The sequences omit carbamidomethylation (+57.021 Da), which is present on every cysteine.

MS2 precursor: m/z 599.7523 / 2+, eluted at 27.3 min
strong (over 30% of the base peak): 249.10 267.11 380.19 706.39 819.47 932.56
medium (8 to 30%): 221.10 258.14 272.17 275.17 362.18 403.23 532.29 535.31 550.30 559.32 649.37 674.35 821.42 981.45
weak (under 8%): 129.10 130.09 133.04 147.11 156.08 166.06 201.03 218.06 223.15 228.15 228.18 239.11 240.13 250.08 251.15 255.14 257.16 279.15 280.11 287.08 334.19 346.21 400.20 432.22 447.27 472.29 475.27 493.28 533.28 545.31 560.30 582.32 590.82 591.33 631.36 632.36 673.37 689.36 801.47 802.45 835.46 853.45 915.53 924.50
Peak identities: 272.17 [y2], 472.29 [y4], 559.32 [y5], 674.35 [y6], 821.42 [y7], 981.45 [y8], 218.06 [b2], 255.14 [y2-17], 133.04 [imm(C(cam))]
Candidate: GCCFDSSIPR [90%]
Modifications: only the fixed ones
Monoisotopic mass: 1197.4907 Da
Error: -0.5 ppm
Backbone bonds with an ion: 6 of 9
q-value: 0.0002
Protein: Trefoil factor 3 (TFF3, F7DVQ8)
Residues: 56-65
Further peaks fit a co-eluting peptide: EHIIGVFGAQK (2+, m/z 599.83): 147.11 [y1], 267.11 [b2], 275.17 [y2], 346.21 [y3], 380.19 [b3], 403.23 [y4], 493.28 [b4], 550.30 [b5], 649.37 [b6], 706.39 [y7], 819.47 [y8], 853.45 [b8], 924.50 [b9], 932.56 [y9]

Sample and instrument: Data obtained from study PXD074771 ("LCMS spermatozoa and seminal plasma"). Sample origin: Equus caballus. Paired proteomic comparison of seminal plasma and spermatozoa fractions obtained from the same ejaculates of adult stallions. The aim is to compare abundance-based functional specialization between the two semen compartments. Sample conditions: material: spermatozoa (semen pellet). Cleavage enzyme: trypsin. Instrument: Q Exactive HF; fragmentation: HCD.